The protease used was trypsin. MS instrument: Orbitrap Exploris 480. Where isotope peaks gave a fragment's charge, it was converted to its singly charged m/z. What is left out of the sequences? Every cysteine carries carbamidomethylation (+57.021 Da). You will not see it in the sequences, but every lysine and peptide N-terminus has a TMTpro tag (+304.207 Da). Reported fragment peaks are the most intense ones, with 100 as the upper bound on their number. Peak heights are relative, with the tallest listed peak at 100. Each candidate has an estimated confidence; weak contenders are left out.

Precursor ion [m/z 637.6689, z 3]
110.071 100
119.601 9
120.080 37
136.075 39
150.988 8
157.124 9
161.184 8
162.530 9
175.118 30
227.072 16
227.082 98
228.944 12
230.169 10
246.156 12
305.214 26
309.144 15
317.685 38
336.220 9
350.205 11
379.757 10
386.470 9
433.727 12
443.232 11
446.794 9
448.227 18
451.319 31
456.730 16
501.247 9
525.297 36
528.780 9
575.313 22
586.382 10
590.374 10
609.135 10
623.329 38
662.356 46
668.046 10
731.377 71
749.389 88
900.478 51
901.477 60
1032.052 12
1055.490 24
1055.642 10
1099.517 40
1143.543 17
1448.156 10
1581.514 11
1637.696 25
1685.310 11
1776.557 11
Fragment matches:
110.071	imm. H
136.075	imm. Y
175.118	y1
305.214	cleaved tag
456.730	b5++
525.297	b2
575.313	y5
662.356	b3
731.377	b4-H2O
749.389	b4
900.478	y8
ID: YGHSYVPLDEALSR
Est. probability: 0.99
Runners-up: none in contention
PTMs: only the fixed ones
Precursor error: -0.5 ppm
Bonds covered: 7 of 13
Precursor neutral mass: 1909.985 Da
Order not fixed by the main ion series: Y1-G2, P7-D9, E10-S13